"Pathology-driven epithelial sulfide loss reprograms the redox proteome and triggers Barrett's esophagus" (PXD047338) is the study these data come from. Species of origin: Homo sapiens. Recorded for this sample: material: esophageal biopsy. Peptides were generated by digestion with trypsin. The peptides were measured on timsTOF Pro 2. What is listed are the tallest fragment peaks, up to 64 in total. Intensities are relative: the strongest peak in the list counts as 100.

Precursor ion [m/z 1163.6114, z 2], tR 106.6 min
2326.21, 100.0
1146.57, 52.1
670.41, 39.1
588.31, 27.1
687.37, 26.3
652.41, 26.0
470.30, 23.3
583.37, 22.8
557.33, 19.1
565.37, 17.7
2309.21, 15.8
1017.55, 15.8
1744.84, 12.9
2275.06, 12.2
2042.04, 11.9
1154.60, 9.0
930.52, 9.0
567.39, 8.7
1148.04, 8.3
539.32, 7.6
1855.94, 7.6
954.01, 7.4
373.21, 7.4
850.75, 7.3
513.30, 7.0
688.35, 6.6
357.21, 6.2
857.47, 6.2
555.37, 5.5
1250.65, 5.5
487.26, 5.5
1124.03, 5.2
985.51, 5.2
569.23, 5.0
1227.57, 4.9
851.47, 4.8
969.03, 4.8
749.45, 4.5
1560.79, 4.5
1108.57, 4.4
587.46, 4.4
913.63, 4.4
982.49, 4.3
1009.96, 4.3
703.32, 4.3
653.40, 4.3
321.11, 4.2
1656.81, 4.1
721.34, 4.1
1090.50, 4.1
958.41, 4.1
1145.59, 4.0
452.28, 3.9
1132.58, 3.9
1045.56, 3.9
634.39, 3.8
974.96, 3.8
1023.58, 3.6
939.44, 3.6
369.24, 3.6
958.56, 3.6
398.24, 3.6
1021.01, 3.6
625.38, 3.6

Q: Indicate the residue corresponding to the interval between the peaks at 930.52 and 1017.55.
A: The gap is 87.03, which matches serine (S), residue mass 87.03.

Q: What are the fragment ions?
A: 373.21 = y3, 588.31 = y5, 687.37 = y6, 857.47 = y8, 1656.81 = y15, 985.51 = y18 2+, 1021.01 = y19 2+, 357.21 = b4, 470.30 = b5, 583.37 = b6, 670.41 = b7, 930.52 = b9, 1017.55 = b10, 452.28 = b5-H2O, 565.37 = b6-H2O, 652.41 = b7-H2O, 749.45 = b8-H2O, 1154.60 = precursor-H2O 2+, 2326.21 = precursor

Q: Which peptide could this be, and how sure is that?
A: {"TIAALLSPYSYSTTAVVTNPKE": "high"}

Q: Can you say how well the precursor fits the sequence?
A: Theory gives m/z 1163.6125; the error is then -0.9 ppm.